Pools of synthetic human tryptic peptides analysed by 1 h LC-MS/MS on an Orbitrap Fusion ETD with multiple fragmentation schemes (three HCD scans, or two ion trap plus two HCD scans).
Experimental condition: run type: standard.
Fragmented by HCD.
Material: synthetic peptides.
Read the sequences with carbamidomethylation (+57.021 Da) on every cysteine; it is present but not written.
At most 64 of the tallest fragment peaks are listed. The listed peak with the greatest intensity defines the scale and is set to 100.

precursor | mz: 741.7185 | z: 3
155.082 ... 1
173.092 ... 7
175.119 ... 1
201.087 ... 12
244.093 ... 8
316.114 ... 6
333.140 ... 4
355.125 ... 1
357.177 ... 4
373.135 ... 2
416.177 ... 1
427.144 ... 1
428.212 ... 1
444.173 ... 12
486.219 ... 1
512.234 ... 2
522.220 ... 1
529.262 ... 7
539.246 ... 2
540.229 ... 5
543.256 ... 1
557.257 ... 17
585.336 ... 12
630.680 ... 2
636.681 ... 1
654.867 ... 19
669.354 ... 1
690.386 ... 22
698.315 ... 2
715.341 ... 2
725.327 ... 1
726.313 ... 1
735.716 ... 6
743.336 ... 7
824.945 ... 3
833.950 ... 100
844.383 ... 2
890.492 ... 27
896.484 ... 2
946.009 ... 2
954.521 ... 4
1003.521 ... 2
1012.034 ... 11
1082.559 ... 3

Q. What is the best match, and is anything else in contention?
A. AEDQLWTAPELLRDPALER (almost certain)

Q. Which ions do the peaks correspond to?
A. 173.092 (a2), 175.119 (y1), 201.087 (b2), 244.093 (internal DQ), 316.114 (b3), 355.125 (internal EDQ-18), 357.177 (internal DQL), 373.135 (internal EDQ), 416.177 (a4), 427.144 (b4-17), 444.173 (b4), 486.219 (internal EDQL), 529.262 (a5), 539.246 (b5-18), 540.229 (b5-17), 543.256 (internal DQLW), 557.257 (b5), 585.336 (y5), 636.681 (y16^3), 654.867 (y11^2), 690.386 (y12^2), 715.341 (a6), 725.327 (b6-18), 726.313 (b6-17), 735.716 (precursor-18^3), 743.336 (b6), 824.945 (y14-18^2), 833.950 (y14^2), 844.383 (b7), 890.492 (y15^2), 946.009 (y16-17^2), 954.521 (y16^2), 1003.521 (y17-17^2), 1012.034 (y17^2)